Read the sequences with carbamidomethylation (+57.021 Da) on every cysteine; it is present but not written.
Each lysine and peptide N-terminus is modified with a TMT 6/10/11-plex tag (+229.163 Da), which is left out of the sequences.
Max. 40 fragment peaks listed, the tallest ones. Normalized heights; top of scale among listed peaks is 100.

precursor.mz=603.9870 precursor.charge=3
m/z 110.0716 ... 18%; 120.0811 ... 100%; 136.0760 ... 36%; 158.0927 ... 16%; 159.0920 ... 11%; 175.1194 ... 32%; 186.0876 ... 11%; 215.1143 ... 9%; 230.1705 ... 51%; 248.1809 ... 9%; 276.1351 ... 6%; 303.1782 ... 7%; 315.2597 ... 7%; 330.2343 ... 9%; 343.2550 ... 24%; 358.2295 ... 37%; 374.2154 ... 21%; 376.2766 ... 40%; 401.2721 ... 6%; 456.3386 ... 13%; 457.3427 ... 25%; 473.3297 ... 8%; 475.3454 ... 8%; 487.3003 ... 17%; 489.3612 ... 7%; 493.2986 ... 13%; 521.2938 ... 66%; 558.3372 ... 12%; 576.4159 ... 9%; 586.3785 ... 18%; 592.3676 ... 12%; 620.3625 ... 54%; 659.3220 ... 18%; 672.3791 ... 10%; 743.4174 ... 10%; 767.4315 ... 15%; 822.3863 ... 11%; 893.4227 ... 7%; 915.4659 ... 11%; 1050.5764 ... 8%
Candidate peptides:
#1 QYVFQGDANALAAGR 0.99
Modified residues: only the fixed ones | Matched intensity: 70% | Precursor neutral mass: 1808.939 Da
Peak assignments:
| m/z | ion |
|---|---|
| 120.0811 | immonium F |
| 136.0760 | immonium Y |
| 158.0927 | y1-NH3 |
| 175.1194 | y1 |
| 186.0876 | internal-QG |
| 215.1143 | y2-NH3 |
| 230.1705 | whole tag |
| 276.1351 | internal-FQ |
| 303.1782 | y3 |
| 330.2343 | a1 |
| 358.2295 | b1 |
| 374.2154 | y4 |
| 487.3003 | y5 |
| 493.2986 | a2 |
| 521.2938 | b2 |
| 558.3372 | y6 |
| 592.3676 | a3 |
| 620.3625 | b3 |
| 672.3791 | y7 |
| 743.4174 | y8 |
| 767.4315 | b4 |
| 915.4659 | y10 |

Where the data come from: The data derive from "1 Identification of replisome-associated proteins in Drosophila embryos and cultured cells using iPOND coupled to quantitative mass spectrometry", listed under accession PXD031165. Sample origin: Drosophila melanogaster. Sample conditions: extract: iPOND streptavidin pull-down of EdU-labelled nascent chromatin; multiplexed conditions: EdU pulse and thymidine chase replicates. The digest was prepared with trypsin. Peptide fragmentation: HCD.